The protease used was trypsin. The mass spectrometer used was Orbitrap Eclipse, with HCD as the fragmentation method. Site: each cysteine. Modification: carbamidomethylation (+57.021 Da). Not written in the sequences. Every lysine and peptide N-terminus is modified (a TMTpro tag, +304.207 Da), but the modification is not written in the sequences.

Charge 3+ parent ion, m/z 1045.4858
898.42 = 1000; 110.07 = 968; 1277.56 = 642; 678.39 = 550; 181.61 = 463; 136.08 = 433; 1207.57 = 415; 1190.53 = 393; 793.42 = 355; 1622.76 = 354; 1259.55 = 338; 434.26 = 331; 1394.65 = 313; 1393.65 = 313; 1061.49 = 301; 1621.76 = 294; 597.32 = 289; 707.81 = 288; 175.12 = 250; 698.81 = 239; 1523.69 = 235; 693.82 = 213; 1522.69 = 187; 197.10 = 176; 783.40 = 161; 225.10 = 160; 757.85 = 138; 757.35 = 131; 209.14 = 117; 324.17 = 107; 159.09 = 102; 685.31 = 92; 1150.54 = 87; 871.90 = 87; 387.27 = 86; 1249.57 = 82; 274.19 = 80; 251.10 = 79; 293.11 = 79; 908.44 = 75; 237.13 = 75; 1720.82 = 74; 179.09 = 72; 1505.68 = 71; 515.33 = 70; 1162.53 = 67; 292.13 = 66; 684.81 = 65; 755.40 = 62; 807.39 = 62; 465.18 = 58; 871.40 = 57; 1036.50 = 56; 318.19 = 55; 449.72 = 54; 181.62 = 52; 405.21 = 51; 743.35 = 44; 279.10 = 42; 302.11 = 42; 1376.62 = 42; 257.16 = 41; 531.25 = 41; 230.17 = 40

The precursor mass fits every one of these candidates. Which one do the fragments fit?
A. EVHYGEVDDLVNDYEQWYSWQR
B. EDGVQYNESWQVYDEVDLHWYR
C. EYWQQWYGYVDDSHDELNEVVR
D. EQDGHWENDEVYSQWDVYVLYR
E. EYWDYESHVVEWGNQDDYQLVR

Option: E; peptide: EYWDYESHVVEWGNQDDYQLVR. The counts of b and y ions that match are 2 for A, 3 for B, 5 for C, 2 for D and 24 for E.

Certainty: confident
Peak annotations: 175.12 y1; 274.19 y2; 387.27 y3; 515.33 y4; 678.39 y5; 793.42 y6; 908.44 y7; 1036.50 y8; 1150.54 y9; 1207.57 y10; 1393.65 y11; 1522.69 y12; 1621.76 y13; 1720.82 y14; 434.26 b1; 597.32 b2; 783.40 b3; 898.42 b4; 1061.49 b5; 1190.53 b6; 1277.56 b7; 707.81 b8++; 757.35 b9++; 871.40 b11++; 257.16 y2-NH3; 1376.62 y11-NH3; 1259.55 b7-H2O; 698.81 b8-H2O++; 755.40 a3; 1162.53 a6; 1249.57 a7; 197.10 internal-SH-CO; 209.14 internal-HV-CO; 225.10 internal-SH; 237.13 internal-HV; 251.10 internal-DY-CO; 279.10 internal-DY; 292.13 internal-YQ; 293.11 internal-YE; 302.11 internal-WD; 324.17 internal-SHV; 405.21 internal-YQL; 465.18 internal-YWD; 110.07 immonium H; 136.08 immonium Y; 159.09 immonium W; 757.85 b9++ isotope; 871.90 b11++ isotope; 1394.65 y11 isotope; 1523.69 y12 isotope; 1622.76 y13 isotope